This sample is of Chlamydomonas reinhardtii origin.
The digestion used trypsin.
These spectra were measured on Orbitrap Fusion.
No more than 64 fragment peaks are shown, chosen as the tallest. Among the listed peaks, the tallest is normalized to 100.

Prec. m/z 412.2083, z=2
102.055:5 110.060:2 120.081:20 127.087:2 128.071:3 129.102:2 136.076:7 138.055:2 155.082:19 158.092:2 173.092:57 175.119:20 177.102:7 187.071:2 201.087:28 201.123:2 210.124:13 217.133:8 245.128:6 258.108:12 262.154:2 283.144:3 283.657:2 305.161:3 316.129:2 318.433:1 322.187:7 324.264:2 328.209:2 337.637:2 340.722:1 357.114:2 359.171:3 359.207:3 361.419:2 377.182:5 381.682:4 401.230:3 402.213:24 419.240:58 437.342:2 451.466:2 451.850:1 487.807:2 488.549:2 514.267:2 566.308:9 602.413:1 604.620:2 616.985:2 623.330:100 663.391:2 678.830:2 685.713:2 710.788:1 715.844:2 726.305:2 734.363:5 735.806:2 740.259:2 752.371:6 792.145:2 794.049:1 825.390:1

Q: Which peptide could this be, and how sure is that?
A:
* AEGFPFR 0.99

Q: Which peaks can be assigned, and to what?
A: E immonium 102.055; F immonium 120.081; y1-NH3 158.092; a2 173.092; y1 175.119; int EG 187.071; b2 201.087; int FP-CO 217.133; int FP 245.128; b3 258.108; y4++ 283.657; y2-NH3 305.161; y2 322.187; y3-H2O 401.230; y3-NH3 402.213; y3 419.240; y4 566.308; y5 623.330; y6-H2O 734.363; y6 752.371

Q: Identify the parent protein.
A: NAD-dependent epimerase/dehydratase domain-containing protein (CHLRE_10g440050v5, A8IIK4), residues 289 to 295; the same sequence is also encoded elsewhere (other genes: 1).

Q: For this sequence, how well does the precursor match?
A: The error is -0.5 ppm, given a calculated m/z of 412.2085.

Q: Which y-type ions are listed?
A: y1, y2, y3, y4, y5 and y6.

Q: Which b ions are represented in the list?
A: b2 and b3.